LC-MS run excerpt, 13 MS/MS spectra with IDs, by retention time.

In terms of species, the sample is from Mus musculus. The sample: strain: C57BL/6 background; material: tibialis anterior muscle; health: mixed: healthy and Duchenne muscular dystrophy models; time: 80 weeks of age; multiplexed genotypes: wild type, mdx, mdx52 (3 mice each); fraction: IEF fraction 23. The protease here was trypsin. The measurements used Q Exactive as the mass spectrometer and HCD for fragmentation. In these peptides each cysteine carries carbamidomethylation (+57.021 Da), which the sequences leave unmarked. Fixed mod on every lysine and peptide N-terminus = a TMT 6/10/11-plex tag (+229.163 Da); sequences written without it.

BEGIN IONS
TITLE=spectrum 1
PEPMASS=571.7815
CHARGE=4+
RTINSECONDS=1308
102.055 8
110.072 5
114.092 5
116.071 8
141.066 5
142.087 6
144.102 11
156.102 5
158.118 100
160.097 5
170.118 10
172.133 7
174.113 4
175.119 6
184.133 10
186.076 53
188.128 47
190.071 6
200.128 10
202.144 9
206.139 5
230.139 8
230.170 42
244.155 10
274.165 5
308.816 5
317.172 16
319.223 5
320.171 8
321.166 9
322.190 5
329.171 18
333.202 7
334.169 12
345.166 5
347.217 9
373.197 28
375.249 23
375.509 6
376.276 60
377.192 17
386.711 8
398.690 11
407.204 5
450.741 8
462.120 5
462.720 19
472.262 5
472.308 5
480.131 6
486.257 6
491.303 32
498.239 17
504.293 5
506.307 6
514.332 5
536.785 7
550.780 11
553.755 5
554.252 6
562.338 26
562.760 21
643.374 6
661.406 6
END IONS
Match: QREEQAEPDGTEVADK with an aluminium ion in place of three protons (+23.958 Da) (unlocalised)
Estimated confidence: 90%
Competing matches: n/a
Measured neutral mass: 2283.097 Da
Fragment assignments: 376.276 = y1, 230.170 = whole tag, 491.303 = y2, 562.338 = y3, 562.760 = b7^2, 462.720 = b5^2, 498.239 = b6^2, 398.690 = b4^2, 102.055 = imm. E, 661.406 = y4, 643.374 = b3, 554.252 = b7-17^2, 322.190 = b3^2, 514.332 = b2, 553.755 = b7-18^2

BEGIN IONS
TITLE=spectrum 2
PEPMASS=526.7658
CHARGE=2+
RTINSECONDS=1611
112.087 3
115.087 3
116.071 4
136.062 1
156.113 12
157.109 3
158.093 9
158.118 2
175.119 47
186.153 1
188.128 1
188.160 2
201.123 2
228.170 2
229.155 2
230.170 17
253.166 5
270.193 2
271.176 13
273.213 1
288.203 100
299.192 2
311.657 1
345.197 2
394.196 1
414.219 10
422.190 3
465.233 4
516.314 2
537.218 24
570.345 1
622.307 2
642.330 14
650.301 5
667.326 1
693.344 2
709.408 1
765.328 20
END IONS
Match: DPGLDLR + a calcium ion in place of two protons (+37.947 Da) (site open)
Estimated confidence: 90%
Competing matches: n/a
Measured neutral mass: 1051.517 Da
Fragment assignments: 288.203 = y2, 175.119 = y1, 537.218 = b3, 765.328 = b5, 230.170 = whole tag, 271.176 = y2-17, 158.093 = y1-17, 650.301 = b4, 112.087 = imm. R-17, 157.109 = y1-18, 270.193 = y2-18, 622.307 = a4, 516.314 = y4

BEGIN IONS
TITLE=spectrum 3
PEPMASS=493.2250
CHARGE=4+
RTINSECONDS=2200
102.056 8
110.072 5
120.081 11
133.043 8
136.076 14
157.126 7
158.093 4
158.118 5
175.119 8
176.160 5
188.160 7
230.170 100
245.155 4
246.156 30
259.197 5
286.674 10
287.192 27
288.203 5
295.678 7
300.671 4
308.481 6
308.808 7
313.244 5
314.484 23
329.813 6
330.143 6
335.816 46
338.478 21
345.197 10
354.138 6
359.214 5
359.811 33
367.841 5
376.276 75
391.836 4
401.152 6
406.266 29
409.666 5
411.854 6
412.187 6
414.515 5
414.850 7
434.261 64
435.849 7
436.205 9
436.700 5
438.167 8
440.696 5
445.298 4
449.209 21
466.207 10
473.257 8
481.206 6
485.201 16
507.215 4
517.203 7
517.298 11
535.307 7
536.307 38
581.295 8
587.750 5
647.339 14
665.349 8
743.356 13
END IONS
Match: GFM[Oxidation]TNGADIDECK + a calcium ion in place of two protons (+37.947 Da) (site open)
Estimated confidence: 90%
Competing matches: n/a
Protein: Fibrillin-1 (Fbn1, Q61554); Organism: Mus musculus; Measured neutral mass: 1968.871 Da
Fragment assignments: 230.170 = whole tag, 376.276 = y1, 434.261 = b2, 536.307 = y2, 406.266 = a2, 287.192 = b1, 647.339 = y3-18, 517.298 = b3-64, 120.081 = imm. F, 466.207 = y5^2, 102.056 = imm. E, 581.295 = b3, 665.349 = y3, 133.043 = imm. C(cam), 401.152 = y4-17^2, 587.750 = y8^2, 259.197 = a1, 409.666 = y4^2

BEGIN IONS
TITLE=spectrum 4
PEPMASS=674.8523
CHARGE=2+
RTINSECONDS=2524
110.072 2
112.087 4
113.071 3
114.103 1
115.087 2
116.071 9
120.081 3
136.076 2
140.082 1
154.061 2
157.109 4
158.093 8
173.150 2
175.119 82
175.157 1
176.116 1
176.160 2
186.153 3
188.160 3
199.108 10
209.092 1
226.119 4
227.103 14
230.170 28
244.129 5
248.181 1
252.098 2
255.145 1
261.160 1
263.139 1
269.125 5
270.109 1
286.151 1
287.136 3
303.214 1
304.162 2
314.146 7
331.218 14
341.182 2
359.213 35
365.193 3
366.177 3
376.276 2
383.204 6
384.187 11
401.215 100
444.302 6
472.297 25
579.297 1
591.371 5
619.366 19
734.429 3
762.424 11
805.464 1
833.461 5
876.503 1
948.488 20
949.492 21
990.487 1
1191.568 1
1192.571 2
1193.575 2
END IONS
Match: ELFE[Methyl]ADPER
Estimated confidence: 90%
Competing matches: n/a
Molecular formula: C57[13C]4H94N13[15N]O20; Precursor mass error: +2.0 ppm; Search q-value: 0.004; Measured neutral mass: 1347.690 Da
Fragment assignments: 401.215 = y3, 175.119 = y1, 359.213 = b1, 230.170 = whole tag, 472.297 = b2, 949.492 = b6 M+1, 948.488 = b6, 619.366 = b3, 331.218 = a1, 227.103 = internal-PE, 384.187 = y3-17, 762.424 = b4, 199.108 = internal-PE-28, 158.093 = y1-17, 444.302 = a2, 383.204 = y3-18, 833.461 = b5, 591.371 = a3, 112.087 = imm. R-17, 157.109 = y1-18, 120.081 = imm. F, 287.136 = y2-17, 734.429 = a4, 304.162 = y2, 990.487 = y8, 286.151 = y2-18, 209.092 = internal-PE-18, 261.160 = internal-LF, 805.464 = a5

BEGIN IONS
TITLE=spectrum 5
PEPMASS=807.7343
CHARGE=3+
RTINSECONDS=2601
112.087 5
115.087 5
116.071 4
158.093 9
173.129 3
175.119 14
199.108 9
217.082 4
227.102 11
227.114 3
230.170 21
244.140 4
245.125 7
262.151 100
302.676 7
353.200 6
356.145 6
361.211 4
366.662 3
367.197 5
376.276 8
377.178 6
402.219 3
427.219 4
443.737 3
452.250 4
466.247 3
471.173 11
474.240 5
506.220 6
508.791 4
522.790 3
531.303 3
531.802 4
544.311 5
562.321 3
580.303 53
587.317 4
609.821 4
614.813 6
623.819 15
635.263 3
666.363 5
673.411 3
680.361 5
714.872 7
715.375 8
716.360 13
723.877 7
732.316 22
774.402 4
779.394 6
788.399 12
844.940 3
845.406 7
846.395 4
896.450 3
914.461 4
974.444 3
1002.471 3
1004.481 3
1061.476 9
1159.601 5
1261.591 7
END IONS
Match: MSREPTLDSISELPEEDSR selected as M+1
Estimated confidence: 99%
Competing matches: n/a
Molecular formula: C97[13C]4H167N26[15N]O39S; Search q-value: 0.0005; Protein: Obscurin (Obscn, A2AAJ9); Organism: Mus musculus; Measured neutral mass: 2420.181 Da (M+1 peak)
Fragment assignments: 262.151 = y2, 580.303 = b8^2, 732.316 = y6, 230.170 = whole tag, 623.819 = b9^2, 175.119 = y1, 716.360 = b4-17, 788.399 = b12^2, 471.173 = internal-PEED, 227.102 = internal-EP, 158.093 = y1-17, 1061.476 = y9, 199.108 = internal-PT, 715.375 = b4-18, 245.125 = y2-17, 1261.591 = y11, 302.676 = b3^2, 845.406 = y7, 714.872 = b11-18^2, 723.877 = b11^2, 614.813 = b9-18^2, 779.394 = b12-18^2, 356.145 = internal-PEE, 377.178 = y3, 506.220 = y4, 367.197 = b4^2, 680.361 = b10^2, 1159.601 = b8, 112.087 = imm. R-17, 914.461 = b6-17, 587.317 = b3-17, 427.219 = internal-PTLD, 361.211 = b1, 244.140 = y2-18, 217.082 = internal-SE, 366.662 = y6^2, 844.940 = b13^2, 635.263 = y5, 974.444 = y8, 522.790 = b7^2, 466.247 = b6^2

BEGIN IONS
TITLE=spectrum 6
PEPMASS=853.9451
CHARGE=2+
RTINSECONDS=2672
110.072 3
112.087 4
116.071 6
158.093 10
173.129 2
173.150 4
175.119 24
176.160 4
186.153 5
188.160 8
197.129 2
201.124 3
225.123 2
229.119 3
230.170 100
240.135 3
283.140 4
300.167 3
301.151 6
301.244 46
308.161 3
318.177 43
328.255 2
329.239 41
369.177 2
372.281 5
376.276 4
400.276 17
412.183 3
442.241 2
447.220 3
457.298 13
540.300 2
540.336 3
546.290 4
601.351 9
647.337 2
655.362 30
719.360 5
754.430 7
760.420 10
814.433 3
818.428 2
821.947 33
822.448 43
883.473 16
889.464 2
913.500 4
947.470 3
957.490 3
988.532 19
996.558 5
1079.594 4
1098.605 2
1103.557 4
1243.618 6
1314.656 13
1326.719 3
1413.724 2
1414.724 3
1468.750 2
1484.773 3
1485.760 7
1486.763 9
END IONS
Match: VAGM[Oxidation]DVELTVEE[Methyl]R
Estimated confidence: 90%
Competing matches: n/a
Molecular formula: C69[13C]4H124N17[15N]O26S; Precursor mass error: -0.2 ppm; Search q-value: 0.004; Protein: 14-3-3 protein epsilon (Ywhae, P62259); Organism: Mus musculus; Measured neutral mass: 1705.876 Da
Fragment assignments: 230.170 = whole tag, 301.244 = a1, 318.177 = y2, 822.448 = precursor-64^2 M+1, 329.239 = b1, 821.947 = precursor-64^2, 655.362 = b5-64, 175.119 = y1, 988.532 = y8, 400.276 = b2, 883.473 = b7-64, 457.298 = b3, 1314.656 = y12-64, 760.420 = y6, 158.093 = y1-17, 754.430 = b6-64, 301.151 = y2-17, 1243.618 = y11-64, 719.360 = b5, 996.558 = b8-64, 372.281 = a2, 1103.557 = y9, 112.087 = imm. R-17, 546.290 = y4, 201.124 = internal-TV, 947.470 = b7, 540.336 = b4-64, 300.167 = y2-18, 447.220 = y3, 229.119 = internal-VE, 173.129 = internal-TV-28, 889.464 = y7, 647.337 = y5, 818.428 = b6

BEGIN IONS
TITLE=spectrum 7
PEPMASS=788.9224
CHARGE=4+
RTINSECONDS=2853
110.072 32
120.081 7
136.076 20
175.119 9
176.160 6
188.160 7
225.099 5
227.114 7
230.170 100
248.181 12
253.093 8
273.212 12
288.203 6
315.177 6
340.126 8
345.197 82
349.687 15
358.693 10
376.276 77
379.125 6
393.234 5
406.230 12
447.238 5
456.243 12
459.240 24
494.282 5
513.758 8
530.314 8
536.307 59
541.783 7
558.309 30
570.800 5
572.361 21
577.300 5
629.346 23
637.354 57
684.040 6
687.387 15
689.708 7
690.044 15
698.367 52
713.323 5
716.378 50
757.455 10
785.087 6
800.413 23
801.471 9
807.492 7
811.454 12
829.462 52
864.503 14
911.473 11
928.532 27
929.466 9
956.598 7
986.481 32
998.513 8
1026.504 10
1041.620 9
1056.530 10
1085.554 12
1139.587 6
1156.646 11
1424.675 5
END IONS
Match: N[Deamidated]NVASLVINKVDHSDVGEYTCK selected as M+2
Estimated confidence: 85%
Competing matches: n/a
Molecular formula: C128[13C]12H227N32[15N]3O44S; Protein: Titin (Ttn, A2ASS6); Organism: Mus musculus; Measured neutral mass: 3151.660 Da (M+2 peak)
Fragment assignments: 230.170 = whole tag, 345.197 = b1, 376.276 = y1, 536.307 = y2, 637.354 = y3, 829.462 = b6, 698.367 = b5-18, 716.378 = b5, 110.072 = imm. H, 986.481 = y6, 558.309 = b3, 928.532 = b7, 459.240 = b2, 629.346 = b4, 800.413 = y4, 572.361 = internal-KVD, 136.076 = imm. Y, 1085.554 = y7, 811.454 = b6-18, 1041.620 = b8, 801.471 = a6, 929.466 = y5, 530.314 = a3, 340.126 = internal-DHS, 253.093 = internal-DH, 998.513 = y13^2, 225.099 = internal-HS, 1424.675 = y10

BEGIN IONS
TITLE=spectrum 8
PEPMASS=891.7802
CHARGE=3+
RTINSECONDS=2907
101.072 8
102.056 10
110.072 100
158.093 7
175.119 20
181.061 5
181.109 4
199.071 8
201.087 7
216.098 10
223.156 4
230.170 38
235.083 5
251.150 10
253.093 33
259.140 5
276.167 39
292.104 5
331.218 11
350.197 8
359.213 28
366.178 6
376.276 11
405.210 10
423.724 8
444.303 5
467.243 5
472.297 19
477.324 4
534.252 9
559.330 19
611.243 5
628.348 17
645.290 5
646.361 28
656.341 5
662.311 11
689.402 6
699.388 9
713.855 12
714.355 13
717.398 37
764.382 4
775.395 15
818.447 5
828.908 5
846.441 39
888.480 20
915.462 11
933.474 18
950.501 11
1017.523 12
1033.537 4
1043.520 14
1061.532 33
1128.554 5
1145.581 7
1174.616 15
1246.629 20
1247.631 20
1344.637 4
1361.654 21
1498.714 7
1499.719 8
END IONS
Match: ELSSAESQLHDTQELLQEETR selected as M+1
Estimated confidence: 99%
Competing matches: n/a
Molecular formula: C108[13C]4H183N30[15N]O44; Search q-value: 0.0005; Protein: Myosin-14 (Myh14, Q6URW6); Organism: Mus musculus; Measured neutral mass: 2672.319 Da (M+1 peak)
Fragment assignments: 110.072 = imm. H, 276.167 = y2, 846.441 = b6, 230.170 = whole tag, 717.398 = b5, 1061.532 = b8, 253.093 = internal-HD, 646.361 = b4, 359.213 = b1, 1361.654 = y11, 888.480 = y7, 175.119 = y1, 1246.629 = y10, 1247.631 = y10 M+1, 559.330 = b3, 472.297 = b2, 933.474 = b7, 628.348 = b4-18, 775.395 = y6, 1174.616 = b9, 1043.520 = b8-18, 714.355 = b11^2 M+1, 1017.523 = y8, 713.855 = b11^2, 662.311 = y5, 915.462 = b7-18, 331.218 = a1, 405.210 = y3, 216.098 = internal-SQ, 251.150 = internal-LH, 102.056 = imm. E, 699.388 = b5-18, 534.252 = y4, 101.072 = imm. Q, 1499.719 = y12 M+1, 1498.714 = y12, 201.087 = internal-AE, 1145.581 = y9, 158.093 = y1-17, 366.178 = internal-LHD, 689.402 = a5, 1128.554 = y9-17, 444.303 = a2, 645.290 = y5-17, 259.140 = y2-17, 656.341 = b10^2, 818.447 = a6, 764.382 = b12^2, 1033.537 = a8, 1344.637 = y11-17, 223.156 = internal-LH-28

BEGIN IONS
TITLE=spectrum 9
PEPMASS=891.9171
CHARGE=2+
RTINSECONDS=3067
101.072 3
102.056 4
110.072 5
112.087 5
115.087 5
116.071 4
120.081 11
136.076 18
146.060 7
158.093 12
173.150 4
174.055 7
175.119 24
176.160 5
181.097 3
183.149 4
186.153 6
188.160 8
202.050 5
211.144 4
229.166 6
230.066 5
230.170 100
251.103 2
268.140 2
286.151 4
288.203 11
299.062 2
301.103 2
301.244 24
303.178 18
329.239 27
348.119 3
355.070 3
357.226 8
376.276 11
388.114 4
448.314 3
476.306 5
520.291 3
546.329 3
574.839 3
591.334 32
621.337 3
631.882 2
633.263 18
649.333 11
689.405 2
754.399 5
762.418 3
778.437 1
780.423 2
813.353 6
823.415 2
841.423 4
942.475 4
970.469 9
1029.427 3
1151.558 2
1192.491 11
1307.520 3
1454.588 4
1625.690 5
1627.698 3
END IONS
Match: VFDYSEYW[Dioxidation]EGAR
Estimated confidence: 85%
Competing matches: n/a
Molecular formula: C79[13C]4H112N17[15N]O26; Precursor mass error: +5.4 ppm; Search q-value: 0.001; Measured neutral mass: 1781.820 Da
Fragment assignments: 230.170 = whole tag, 591.334 = b3, 329.239 = b1, 175.119 = y1, 301.244 = a1, 303.178 = y3, 633.263 = y5-17, 136.076 = imm. Y, 158.093 = y1-17, 1192.491 = y9, 120.081 = imm. F, 970.469 = b6, 813.353 = y6, 476.306 = b2, 112.087 = imm. R-17, 754.399 = b4, 286.151 = y3-17, 1454.588 = y11, 102.056 = imm. E, 841.423 = b5, 942.475 = a6, 348.119 = internal-W[Dioxidation]E, 448.314 = a2, 1029.427 = y8, 1307.520 = y10, 823.415 = b5-18, 251.103 = internal-YS

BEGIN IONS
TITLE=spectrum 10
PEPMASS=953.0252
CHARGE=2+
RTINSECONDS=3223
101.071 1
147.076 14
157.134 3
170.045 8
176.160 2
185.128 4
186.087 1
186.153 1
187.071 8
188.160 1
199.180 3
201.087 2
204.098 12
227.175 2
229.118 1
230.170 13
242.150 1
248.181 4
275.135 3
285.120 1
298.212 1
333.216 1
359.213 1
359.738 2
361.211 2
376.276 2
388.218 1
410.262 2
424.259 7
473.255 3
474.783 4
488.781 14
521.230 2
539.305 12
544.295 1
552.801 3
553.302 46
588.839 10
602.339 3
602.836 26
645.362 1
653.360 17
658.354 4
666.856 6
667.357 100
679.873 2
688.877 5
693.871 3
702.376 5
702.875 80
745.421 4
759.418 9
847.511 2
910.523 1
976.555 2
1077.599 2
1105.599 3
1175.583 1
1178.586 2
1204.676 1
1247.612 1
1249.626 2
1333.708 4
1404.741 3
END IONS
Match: MKEEEVEALLAGQ
Estimated confidence: 99%
Competing matches: n/a
Molecular formula: C77[13C]8H143N17[15N]2O27S; Precursor mass error: +1.5 ppm; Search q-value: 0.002; Protein: Myosin light chain 1/3, skeletal muscle isoform (Myl1, P05977); Organism: Mus musculus; Measured neutral mass: 1904.036 Da
Fragment assignments: 667.357 = b7^2, 702.875 = b8^2, 602.836 = b6^2, 147.076 = y1, 230.170 = whole tag, 204.098 = y2, 759.418 = b9^2, 187.071 = y2-17, 185.128 = internal-AL, 658.354 = b7-18^2, 1333.708 = b7, 1105.599 = b5, 693.871 = b8-18^2, 275.135 = y3, 157.134 = internal-AL-28, 1404.741 = b8, 199.180 = internal-LL-28, 227.175 = internal-LL, 976.555 = b4, 361.211 = b1, 847.511 = b3, 201.087 = internal-EA, 1077.599 = a5, 186.087 = y2-18, 298.212 = internal-ALL, 101.071 = imm. Q, 388.218 = y4, 333.216 = a1, 242.150 = internal-LAG, 229.118 = internal-EV

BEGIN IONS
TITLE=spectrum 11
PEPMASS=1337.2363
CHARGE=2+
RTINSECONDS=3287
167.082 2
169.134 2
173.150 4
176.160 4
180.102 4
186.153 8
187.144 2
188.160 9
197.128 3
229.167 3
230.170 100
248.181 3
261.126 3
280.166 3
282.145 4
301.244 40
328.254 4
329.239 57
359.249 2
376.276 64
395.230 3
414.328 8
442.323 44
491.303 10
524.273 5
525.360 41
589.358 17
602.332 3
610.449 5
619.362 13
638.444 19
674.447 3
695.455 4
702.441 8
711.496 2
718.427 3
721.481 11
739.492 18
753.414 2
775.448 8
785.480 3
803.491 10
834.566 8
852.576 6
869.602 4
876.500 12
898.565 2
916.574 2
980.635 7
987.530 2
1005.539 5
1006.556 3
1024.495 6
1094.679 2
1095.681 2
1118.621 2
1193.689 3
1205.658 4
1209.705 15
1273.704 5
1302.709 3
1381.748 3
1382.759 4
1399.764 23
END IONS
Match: VLM[Oxidation]LTLQNDPPSLETGVQDK selected as M+1
Estimated confidence: 99%
Competing matches: n/a
Molecular formula: C111[13C]8H200N26[15N]2O38S; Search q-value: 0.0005; Measured neutral mass: 2672.458 Da (M+1 peak)
Fragment assignments: 230.170 = whole tag, 376.276 = y1, 329.239 = b1, 442.323 = b2, 525.360 = b3-64, 301.244 = a1, 1399.764 = y11, 638.444 = b4-64, 739.492 = b5-64, 589.358 = b3, 1209.705 = b9-64, 619.362 = y3, 876.500 = y6, 491.303 = y2, 803.491 = b5, 775.448 = y5, 702.441 = b4, 414.328 = a2, 980.635 = b7-64, 852.576 = b6-64, 1005.539 = y7, 524.273 = internal-PPSLE, 1273.704 = b9, 282.145 = internal-PPS, 1382.759 = y11-18 M+1, 1205.658 = y9, 674.447 = a4, 602.332 = y3-17, 718.427 = y4, 1302.709 = y10, 261.126 = internal-LM[Oxidation], 1381.748 = y11-18, 395.230 = internal-PPSL, 785.480 = b5-18, 359.249 = y1-17, 1095.681 = b8-64 M+1, 1094.679 = b8-64, 898.565 = b6-18, 1118.621 = y8, 916.574 = b6, 987.530 = y7-18

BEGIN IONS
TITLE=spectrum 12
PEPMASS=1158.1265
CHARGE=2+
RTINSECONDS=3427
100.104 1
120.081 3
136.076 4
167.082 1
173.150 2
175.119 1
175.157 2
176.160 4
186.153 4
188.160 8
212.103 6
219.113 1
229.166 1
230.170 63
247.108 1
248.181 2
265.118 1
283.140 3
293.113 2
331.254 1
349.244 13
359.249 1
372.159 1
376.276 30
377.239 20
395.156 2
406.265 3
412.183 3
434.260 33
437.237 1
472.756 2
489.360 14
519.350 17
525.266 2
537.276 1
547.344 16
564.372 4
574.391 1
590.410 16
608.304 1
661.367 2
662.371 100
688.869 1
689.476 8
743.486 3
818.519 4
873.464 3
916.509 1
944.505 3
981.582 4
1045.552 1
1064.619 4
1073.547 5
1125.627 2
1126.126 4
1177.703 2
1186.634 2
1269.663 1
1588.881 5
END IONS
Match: FGIDPNAELM[Oxidation]YEVTLK selected as M+1
Estimated confidence: 99%
Competing matches: n/a
Molecular formula: C100[13C]8H170N20[15N]2O31S; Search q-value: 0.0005; Protein: Peptidyl-prolyl cis-trans isomerase FKBP5 (Fkbp5, Q64378); Organism: Mus musculus; Measured neutral mass: 2314.238 Da (M+1 peak)
Fragment assignments: 662.371 = b4, 230.170 = whole tag, 434.260 = b2, 376.276 = y1, 377.239 = b1, 519.350 = a3, 590.410 = y3, 547.344 = b3, 489.360 = y2, 349.244 = a1, 689.476 = y4, 212.103 = internal-PN, 1073.547 = b8, 1588.881 = y12-64, 981.582 = y6, 1126.126 = precursor-64^2 M+1, 1064.619 = y7-64, 818.519 = y5, 136.076 = imm. Y, 412.183 = internal-PNAE, 873.464 = b6, 406.265 = a2, 283.140 = internal-PNA, 120.081 = imm. F, 944.505 = b7, 1125.627 = precursor-64^2, 1186.634 = b9, 1177.703 = y8-64, 293.113 = internal-YE, 525.266 = internal-PNAEL, 1045.552 = a8, 359.249 = y1-17, 916.509 = a7, 1269.663 = b10-64, 265.118 = internal-YE-28

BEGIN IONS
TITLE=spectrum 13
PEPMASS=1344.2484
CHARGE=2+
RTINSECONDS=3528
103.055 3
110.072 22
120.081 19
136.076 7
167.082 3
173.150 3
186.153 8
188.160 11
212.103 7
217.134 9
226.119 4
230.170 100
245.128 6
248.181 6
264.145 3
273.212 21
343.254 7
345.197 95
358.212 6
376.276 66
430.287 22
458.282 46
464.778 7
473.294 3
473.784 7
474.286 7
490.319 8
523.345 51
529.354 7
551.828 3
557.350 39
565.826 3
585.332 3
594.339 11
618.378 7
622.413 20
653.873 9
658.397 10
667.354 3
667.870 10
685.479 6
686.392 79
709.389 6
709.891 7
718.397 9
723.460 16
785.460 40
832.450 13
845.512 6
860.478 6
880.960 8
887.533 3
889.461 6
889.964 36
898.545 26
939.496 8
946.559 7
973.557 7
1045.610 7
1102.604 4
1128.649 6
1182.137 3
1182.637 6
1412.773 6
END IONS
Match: DIVEVLFTQPNVELNQQNK selected as M+1
Estimated confidence: 99%
Competing matches: n/a
Molecular formula: C114[13C]8H198N28[15N]2O37; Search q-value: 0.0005; Protein: Osteoclast-stimulating factor 1 (Ostf1, Q62422); Organism: Mus musculus; Measured neutral mass: 2686.482 Da (M+1 peak)
Fragment assignments: 230.170 = whole tag, 345.197 = b1, 686.392 = b4, 376.276 = y1, 458.282 = b2, 785.460 = b5, 557.350 = b3, 898.545 = b6, 430.287 = a2, 120.081 = imm. F, 658.397 = a4, 490.319 = y2, 618.378 = y3, 529.354 = a3, 973.557 = y6, 212.103 = internal-PN, 1045.610 = b7, 1412.773 = y10, 1128.649 = b8-18, 860.478 = y5, 226.119 = internal-QP, 1102.604 = y7, 473.294 = y2-17